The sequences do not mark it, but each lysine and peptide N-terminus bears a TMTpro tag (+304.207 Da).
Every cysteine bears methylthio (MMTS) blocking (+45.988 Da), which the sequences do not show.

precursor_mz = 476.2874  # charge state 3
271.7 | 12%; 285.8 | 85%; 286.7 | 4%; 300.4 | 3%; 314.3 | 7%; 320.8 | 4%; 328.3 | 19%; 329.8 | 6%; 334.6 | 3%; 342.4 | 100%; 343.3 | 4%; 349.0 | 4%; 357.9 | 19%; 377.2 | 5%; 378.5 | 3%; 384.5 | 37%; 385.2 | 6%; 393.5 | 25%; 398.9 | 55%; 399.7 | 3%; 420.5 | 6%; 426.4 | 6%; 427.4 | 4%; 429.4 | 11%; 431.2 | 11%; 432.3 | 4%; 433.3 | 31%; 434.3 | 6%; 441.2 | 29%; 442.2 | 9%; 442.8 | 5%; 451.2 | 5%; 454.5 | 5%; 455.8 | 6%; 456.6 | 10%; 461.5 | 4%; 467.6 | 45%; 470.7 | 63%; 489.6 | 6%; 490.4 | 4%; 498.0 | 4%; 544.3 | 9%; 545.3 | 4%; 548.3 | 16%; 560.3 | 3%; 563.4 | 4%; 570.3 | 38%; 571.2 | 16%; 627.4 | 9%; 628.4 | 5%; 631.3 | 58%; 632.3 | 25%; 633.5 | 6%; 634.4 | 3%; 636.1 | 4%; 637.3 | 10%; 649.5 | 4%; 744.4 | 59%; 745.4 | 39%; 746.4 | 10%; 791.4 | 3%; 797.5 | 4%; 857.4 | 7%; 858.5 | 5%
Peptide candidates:
#1 QHLLSLQQR, very high, 98%
Formula: C56[13C]7H108N18[15N]2O17; Calculated mass: 1425.8377 Da; Error: +1.9 ppm; Source protein: YLP motif-containing protein 1 (YLPM1, P49750); Taxon: Homo sapiens; Order not shown by the fragments: Q7-R9
Assignments:
271.7 | 12% <?>; 285.8 | 85% <b2 2+>; 286.7 | 4% <?>; 300.4 | 3% <?>; 314.3 | 7% <?>; 320.8 | 4% <?>; 328.3 | 19% <?>; 329.8 | 6% <?>; 334.6 | 3% <?>; 342.4 | 100% <b3 2+>; 343.3 | 4% <?>; 349.0 | 4% <?>; 357.9 | 19% <?>; 377.2 | 5% <?>; 378.5 | 3% <?>; 384.5 | 37% <?>; 385.2 | 6% <?>; 393.5 | 25% <?>; 398.9 | 55% <b4 2+>; 399.7 | 3% <?>; 420.5 | 6% <?>; 426.4 | 6% <?>; 427.4 | 4% <?>; 429.4 | 11% <y7 2+>; 431.2 | 11% <y3>; 432.3 | 4% <y3 M+1>; 433.3 | 31% <b1>; 434.3 | 6% <b1 M+1>; 441.2 | 29% <?>; 442.2 | 9% <?>; 442.8 | 5% <?>; 451.2 | 5% <?>; 454.5 | 5% <?>; 455.8 | 6% <?>; 456.6 | 10% <?>; 461.5 | 4% <?>; 467.6 | 45% <?>; 470.7 | 63% <?>; 489.6 | 6% <?>; 490.4 | 4% <?>; 498.0 | 4% <?>; 544.3 | 9% <y4>; 545.3 | 4% <y4 M+1>; 548.3 | 16% <?>; 560.3 | 3% <?>; 563.4 | 4% <?>; 570.3 | 38% <b2>; 571.2 | 16% <b2 M+1>; 627.4 | 9% <?>; 628.4 | 5% <?>; 631.3 | 58% <y5>; 632.3 | 25% <y5 M+1>; 633.5 | 6% <?>; 634.4 | 3% <?>; 636.1 | 4% <?>; 637.3 | 10% <?>; 649.5 | 4% <?>; 744.4 | 59% <y6>; 745.4 | 39% <?>; 746.4 | 10% <?>; 791.4 | 3% <?>; 797.5 | 4% <?>; 857.4 | 7% <?>; 858.5 | 5% <?>

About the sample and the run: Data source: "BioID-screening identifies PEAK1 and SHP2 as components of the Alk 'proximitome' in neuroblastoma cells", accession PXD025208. The sample originates from Homo sapiens. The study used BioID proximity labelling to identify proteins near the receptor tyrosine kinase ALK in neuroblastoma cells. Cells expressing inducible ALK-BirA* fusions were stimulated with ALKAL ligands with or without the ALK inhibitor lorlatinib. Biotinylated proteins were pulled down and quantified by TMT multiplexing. Sample details: strain: neuroblastoma cell line expressing inducible ALK-BirA*; material: cells; extract: streptavidin pull-down of biotinylated proteins. The digestion used trypsin. The fragmentation method was CID, and the measurements were made on Orbitrap Fusion Lumos. Fragments were measured at unit resolution, so match them within 0.5 m/z.